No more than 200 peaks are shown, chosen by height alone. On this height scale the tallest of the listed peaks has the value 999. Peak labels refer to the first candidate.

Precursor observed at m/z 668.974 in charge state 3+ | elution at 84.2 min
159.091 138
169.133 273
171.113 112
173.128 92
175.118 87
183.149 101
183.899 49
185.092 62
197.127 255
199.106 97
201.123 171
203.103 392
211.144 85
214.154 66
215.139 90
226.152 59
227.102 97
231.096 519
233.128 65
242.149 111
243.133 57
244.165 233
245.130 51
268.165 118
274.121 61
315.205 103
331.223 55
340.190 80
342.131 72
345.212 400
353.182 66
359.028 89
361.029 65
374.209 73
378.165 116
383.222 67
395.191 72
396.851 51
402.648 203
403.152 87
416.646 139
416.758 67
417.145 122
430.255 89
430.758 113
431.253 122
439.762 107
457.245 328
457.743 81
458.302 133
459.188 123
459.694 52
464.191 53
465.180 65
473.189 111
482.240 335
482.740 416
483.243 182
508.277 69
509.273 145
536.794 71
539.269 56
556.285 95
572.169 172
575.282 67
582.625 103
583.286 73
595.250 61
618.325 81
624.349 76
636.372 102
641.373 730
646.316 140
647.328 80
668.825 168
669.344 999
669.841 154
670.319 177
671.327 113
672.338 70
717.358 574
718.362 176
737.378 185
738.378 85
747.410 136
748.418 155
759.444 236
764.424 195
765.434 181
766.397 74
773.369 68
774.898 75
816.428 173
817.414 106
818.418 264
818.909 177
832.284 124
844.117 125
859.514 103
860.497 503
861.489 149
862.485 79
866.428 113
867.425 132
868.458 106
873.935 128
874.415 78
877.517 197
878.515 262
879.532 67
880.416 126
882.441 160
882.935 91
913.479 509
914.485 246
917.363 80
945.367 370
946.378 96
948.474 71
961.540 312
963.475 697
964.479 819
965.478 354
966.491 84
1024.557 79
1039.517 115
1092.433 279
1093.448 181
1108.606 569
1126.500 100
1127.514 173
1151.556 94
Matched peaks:
y(2) +PK	244.165
y(3) +A	315.205
y(5) +ME	575.282
y(6) +A	646.316
y(7) +A	717.358
y(8) +V	816.428
y(9) +P	913.479
y(9)^2+	457.245
b(4)	572.169
b(6) +PY	832.284
b(6)^2+	416.646
b(7) +L	945.367
b(7)^2+	473.189
b(8) +F	1092.433
b(9)^2+ +P	595.250
y(2)-H2O	226.152
b(6)^2+ iso1	417.145
y(9)^2+ iso1	457.743
y(7) iso1	718.362
y(9) iso1	914.485
b(7) iso1	946.378
Best hit: C(cam)C(cam)NHPYLFPVAAMEAPK - 0.99
Modifications: carbamidomethylation on C1 and carbamidomethylation on C2
Elemental formula: C89H133N23O24S3
Theoretical neutral mass: 2003.9056 Da
Share of listed intensity explained: 19%
Stretches of unproven order: C1-H4, P5-Y6, M13-E14, P16-K17

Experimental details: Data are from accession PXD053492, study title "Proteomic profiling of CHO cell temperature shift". The sample is from Cricetulus griseus. Conditions of this sample: strain: CHO-K1 (monoclonal antibody producing); material: cells; medium: SFM-II; treatment: temperature shift to 31 °C. Proteolysis was carried out with trypsin. The instrument in this experiment was Orbitrap Eclipse; ions were fragmented by HCD.